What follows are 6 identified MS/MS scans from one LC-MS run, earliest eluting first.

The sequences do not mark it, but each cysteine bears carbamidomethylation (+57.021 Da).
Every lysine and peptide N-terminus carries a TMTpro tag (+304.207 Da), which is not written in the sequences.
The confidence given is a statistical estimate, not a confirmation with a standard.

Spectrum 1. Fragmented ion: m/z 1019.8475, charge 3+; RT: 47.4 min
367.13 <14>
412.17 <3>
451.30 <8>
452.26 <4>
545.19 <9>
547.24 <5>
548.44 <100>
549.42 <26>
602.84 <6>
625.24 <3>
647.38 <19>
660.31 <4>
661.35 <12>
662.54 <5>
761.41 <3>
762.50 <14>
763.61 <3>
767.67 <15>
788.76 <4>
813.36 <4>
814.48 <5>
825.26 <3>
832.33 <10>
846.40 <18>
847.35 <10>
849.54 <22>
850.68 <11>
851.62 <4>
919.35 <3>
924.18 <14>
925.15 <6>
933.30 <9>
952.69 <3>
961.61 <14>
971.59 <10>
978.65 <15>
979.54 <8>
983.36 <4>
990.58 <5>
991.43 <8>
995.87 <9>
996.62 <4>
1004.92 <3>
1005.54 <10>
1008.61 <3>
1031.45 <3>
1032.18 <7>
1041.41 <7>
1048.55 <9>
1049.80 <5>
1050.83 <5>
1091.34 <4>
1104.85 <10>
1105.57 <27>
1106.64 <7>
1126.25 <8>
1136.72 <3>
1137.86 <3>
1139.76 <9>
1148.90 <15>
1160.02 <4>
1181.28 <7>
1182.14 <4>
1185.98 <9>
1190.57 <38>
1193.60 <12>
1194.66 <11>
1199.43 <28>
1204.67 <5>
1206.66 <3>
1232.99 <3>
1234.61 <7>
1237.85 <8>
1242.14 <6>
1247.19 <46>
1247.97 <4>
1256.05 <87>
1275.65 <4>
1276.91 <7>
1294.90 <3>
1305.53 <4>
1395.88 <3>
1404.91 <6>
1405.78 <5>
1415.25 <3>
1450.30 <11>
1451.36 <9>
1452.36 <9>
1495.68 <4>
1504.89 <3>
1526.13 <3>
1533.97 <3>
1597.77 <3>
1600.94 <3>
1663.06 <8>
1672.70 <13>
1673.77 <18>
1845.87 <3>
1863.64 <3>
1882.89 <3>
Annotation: 451.30 (y1), 548.44 (y2), 661.35 (y3), 762.50 (y4), 849.54 (y5), 978.65 (y6), 1136.72 (y8), 1193.60 (y9), 1395.88 (y11), 647.38 (b3), 761.41 (b4), 1008.61 (b6), 1105.57 (b7), 1204.67 (b8), 602.84 (b8^2), 1275.65 (b9), 767.67 (b11^2), 832.33 (b12^2), 933.30 (b14^2), 961.61 (b15^2), 1004.92 (b16^2), 1104.85 (b18^2), 1199.43 (b20^2), 1256.05 (b21^2), 991.43 (b6-NH3), 924.18 (b14-H2O^2), 995.87 (b16-H2O^2), 1139.76 (b19-H2O^2), 1148.90 (b19^2 or y19^2), 549.42 (y2 13C), 662.54 (y3 13C), 763.61 (y4 13C), 850.68 (y5 13C), 979.54 (y6 13C), 1106.64 (b7 13C)
Top candidate: RADNCSPVAEEETTGSAESTLPK
Estimated confidence: 0.99
Lower-ranked matches: none

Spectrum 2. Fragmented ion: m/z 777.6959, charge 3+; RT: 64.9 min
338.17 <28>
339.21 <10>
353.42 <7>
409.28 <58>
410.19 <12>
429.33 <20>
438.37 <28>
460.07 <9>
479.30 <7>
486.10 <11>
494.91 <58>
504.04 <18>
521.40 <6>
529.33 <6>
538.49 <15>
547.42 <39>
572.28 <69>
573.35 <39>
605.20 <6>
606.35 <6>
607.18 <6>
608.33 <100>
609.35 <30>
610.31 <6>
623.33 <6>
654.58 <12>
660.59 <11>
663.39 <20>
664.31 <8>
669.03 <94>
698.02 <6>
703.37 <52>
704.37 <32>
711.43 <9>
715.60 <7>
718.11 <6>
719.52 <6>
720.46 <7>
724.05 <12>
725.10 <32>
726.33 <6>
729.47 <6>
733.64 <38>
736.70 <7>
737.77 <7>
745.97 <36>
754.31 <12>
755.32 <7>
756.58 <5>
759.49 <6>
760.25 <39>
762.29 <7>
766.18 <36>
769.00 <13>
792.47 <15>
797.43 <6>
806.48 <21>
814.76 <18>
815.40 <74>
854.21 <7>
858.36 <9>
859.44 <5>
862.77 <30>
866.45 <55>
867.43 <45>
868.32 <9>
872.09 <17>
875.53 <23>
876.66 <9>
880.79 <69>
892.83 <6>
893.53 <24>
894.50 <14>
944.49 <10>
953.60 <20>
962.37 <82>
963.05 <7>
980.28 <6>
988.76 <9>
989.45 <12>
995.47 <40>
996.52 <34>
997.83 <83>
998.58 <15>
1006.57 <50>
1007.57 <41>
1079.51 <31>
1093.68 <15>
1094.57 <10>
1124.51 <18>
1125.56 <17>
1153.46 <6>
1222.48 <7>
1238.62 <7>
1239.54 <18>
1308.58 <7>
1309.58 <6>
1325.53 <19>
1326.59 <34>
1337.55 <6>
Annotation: 338.17 (y2), 409.28 (y3), 572.28 (y4), 703.37 (y5), 866.45 (y6), 995.47 (y7), 1124.51 (y8), 1238.62 (y9), 1325.53 (y10), 663.39 (y10^2), 862.77 (y14^2), 479.30 (b2), 608.33 (b3), 792.47 (b5), 893.53 (b6), 1006.57 (b7), 1093.68 (b8), 547.42 (b8^2), 669.03 (b10^2), 733.64 (b11^2), 880.79 (b13^2), 962.37 (b14^2), 997.83 (b15^2), 1308.58 (y10-NH3), 875.53 (b6-H2O), 538.49 (b8-H2O^2), 410.19 (y3 13C), 609.35 (b3 13C), 704.37 (y5 13C), 876.66 (b6-H2O 13C), 894.50 (b6 13C), 1094.57 (b8 13C), 1309.58 (y10-NH3 13C)
Top candidate: SSEPSTLSNEEYMYAYR
Estimated confidence: 0.99
Lower-ranked matches: none

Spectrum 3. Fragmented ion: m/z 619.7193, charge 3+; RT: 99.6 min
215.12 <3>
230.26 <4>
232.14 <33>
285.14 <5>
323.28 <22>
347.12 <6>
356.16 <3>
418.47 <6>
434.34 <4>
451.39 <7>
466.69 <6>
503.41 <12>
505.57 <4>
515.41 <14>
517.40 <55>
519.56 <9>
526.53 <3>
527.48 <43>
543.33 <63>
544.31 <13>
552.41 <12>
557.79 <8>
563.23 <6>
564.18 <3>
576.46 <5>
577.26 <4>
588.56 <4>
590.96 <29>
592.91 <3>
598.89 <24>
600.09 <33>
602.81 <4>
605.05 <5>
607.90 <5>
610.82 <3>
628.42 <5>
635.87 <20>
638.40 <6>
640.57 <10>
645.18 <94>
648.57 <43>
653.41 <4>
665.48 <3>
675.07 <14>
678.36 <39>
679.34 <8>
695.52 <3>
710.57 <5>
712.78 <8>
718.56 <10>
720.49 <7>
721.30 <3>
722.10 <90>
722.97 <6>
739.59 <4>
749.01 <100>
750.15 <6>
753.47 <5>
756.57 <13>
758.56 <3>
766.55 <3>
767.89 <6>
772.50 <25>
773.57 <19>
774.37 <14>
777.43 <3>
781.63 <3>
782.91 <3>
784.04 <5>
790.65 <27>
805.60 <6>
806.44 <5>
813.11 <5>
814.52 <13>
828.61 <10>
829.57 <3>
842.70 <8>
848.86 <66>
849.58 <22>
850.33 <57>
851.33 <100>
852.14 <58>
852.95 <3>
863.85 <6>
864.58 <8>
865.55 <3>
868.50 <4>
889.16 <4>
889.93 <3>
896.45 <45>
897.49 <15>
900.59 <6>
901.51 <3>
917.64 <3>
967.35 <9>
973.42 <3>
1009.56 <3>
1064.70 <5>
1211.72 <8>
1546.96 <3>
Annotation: 451.39 (y1), 552.41 (y2), 665.48 (y3), 828.61 (y4), 720.49 (y9^2), 418.47 (b1), 517.40 (b2), 323.28 (b3^2), 758.56 (b4), 515.41 (b6^2), 653.41 (b8^2), 434.34 (y1-NH3), 628.42 (b3-NH3), 645.18 (b3 or b8-NH3^2), 829.57 (y4 13C)
Top candidate: LVQIRDYITK
Estimated confidence: 0.99
Lower-ranked matches: none

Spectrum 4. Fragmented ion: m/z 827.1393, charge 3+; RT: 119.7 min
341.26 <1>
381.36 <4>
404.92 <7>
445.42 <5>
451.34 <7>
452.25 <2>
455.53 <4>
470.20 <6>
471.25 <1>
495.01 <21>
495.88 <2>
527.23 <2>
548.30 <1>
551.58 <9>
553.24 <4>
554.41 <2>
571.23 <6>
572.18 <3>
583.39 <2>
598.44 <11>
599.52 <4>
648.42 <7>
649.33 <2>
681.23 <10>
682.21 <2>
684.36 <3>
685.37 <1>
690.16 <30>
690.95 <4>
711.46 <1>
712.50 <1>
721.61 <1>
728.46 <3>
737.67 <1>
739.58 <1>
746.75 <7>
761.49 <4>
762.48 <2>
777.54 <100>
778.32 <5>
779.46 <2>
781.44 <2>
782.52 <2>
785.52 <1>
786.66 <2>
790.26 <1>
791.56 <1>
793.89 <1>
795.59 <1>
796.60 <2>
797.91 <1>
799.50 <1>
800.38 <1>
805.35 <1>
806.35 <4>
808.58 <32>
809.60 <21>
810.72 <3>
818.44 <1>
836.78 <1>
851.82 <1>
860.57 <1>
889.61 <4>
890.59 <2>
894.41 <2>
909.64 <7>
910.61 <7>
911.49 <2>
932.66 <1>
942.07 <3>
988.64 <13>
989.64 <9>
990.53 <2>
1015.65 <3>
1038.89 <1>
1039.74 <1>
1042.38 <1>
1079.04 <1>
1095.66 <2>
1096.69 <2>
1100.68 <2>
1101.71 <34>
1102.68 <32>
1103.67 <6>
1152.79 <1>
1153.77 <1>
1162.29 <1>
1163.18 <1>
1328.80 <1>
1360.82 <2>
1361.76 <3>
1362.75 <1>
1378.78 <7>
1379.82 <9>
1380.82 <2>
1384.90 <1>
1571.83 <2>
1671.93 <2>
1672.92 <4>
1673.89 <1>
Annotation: 451.34 (y1), 598.44 (y2), 808.58 (y4), 404.92 (y4^2), 909.64 (y5), 455.53 (y5^2), 1378.78 (y10), 690.16 (y10^2), 746.75 (y11^2), 648.42 (b3), 761.49 (b4), 889.61 (b5), 988.64 (b6), 495.01 (b6^2), 1101.71 (b7), 551.58 (b7^2), 1360.82 (y10-H2O), 1361.76 (y10-NH3), 681.23 (y10-H2O^2 or y10-NH3^2), 452.25 (y1 13C), 599.52 (y2 13C), 649.33 (b3 13C), 762.48 (b4 13C), 809.60 (y4 13C), 890.59 (b5 13C), 989.64 (b6 13C), 1362.75 (y10-NH3 13C)
Top candidate: NTQIQVLPEGGETPIFK
Estimated confidence: 0.99
Lower-ranked matches: none

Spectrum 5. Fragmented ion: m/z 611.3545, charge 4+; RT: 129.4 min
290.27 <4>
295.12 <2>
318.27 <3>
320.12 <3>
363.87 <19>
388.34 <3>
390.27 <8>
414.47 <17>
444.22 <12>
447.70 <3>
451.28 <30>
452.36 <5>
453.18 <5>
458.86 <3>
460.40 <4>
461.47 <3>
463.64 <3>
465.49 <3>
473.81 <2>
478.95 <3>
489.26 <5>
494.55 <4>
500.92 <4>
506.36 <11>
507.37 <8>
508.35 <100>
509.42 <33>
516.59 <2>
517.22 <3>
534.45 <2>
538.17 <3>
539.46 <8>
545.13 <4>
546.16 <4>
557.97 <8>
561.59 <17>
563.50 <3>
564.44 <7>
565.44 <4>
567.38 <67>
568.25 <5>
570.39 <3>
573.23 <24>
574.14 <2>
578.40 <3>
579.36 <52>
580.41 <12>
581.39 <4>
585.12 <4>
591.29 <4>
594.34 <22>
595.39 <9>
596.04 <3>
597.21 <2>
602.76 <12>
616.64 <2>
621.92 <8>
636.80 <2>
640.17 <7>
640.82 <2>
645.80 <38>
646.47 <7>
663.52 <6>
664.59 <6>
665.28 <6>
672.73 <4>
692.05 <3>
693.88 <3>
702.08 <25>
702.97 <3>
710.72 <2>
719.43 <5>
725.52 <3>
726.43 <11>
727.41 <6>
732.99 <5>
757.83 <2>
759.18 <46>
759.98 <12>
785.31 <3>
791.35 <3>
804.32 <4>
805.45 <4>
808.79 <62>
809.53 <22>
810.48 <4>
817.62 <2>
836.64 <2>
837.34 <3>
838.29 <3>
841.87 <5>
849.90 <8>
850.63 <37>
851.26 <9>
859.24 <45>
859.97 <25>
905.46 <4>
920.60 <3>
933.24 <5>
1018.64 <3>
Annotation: 451.28 (y1), 508.35 (y2), 579.36 (y3), 726.43 (y4), 363.87 (y4^2), 414.47 (y5^2), 645.80 (b8^2), 702.08 (b9^2), 759.18 (b10^2), 808.79 (b11^2), 859.24 (b12^2), 809.53 (y5-H2O), 509.42 (y2 13C), 727.41 (y4 13C)
Top candidate: FRPLQLETINVTM(ox)AGK
Estimated confidence: 0.99
Lower-ranked matches: none

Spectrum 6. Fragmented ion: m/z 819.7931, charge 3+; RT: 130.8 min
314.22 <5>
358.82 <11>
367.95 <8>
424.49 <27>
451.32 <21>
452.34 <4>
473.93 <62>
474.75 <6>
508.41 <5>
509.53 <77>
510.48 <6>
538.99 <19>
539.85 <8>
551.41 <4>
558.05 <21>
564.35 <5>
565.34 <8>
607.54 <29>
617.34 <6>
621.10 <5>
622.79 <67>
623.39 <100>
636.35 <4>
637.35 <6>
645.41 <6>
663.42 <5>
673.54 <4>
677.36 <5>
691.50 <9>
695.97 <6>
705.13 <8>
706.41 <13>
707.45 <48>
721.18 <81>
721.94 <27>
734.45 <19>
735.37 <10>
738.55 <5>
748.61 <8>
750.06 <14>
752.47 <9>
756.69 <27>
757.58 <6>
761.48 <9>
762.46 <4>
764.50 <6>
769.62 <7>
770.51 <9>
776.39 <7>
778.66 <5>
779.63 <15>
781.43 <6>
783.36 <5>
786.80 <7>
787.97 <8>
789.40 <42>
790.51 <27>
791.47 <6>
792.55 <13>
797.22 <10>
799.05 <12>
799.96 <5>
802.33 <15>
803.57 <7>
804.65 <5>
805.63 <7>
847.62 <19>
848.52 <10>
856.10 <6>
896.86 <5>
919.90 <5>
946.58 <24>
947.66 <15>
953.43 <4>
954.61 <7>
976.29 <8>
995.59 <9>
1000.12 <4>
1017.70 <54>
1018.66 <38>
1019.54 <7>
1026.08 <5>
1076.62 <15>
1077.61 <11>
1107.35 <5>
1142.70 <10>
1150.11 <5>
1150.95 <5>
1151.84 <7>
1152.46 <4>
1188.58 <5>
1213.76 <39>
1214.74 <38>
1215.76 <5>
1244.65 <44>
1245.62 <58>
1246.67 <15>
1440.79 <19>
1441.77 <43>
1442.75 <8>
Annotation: 1076.62 (y9), 538.99 (y9^2), 1244.65 (y11), 622.79 (y11^2), 1440.79 (y13), 721.18 (y13^2), 756.69 (y14^2), 663.42 (b4), 734.45 (b5), 847.62 (b6), 946.58 (b7), 473.93 (b7^2), 1017.70 (b8), 509.53 (b8^2), 558.05 (b9^2), 1213.76 (b10), 607.54 (b10^2), 691.50 (b12^2), 954.61 (b17^2), 645.41 (b4-H2O), 706.41 (a5), 735.37 (b5 13C), 848.52 (b6 13C), 947.66 (b7 13C), 1018.66 (b8 13C), 1077.61 (y9 13C)
Top candidate: AVSTALVAPVPAPDNTVFEVR
Estimated confidence: 0.90
Lower-ranked matches: none

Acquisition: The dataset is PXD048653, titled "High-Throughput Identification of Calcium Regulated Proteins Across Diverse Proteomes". The sample material stems from Homo sapiens. Experimental condition: strain: HEK293T; material: cell lysate, soluble fraction after heating; treatment: thermal gradient 42-62 °C (PISA); fraction: 3. The protease used was trypsin. Spectra from Orbitrap Eclipse, fragmentation method CID. Fragment m/z values are accurate only to about 0.5.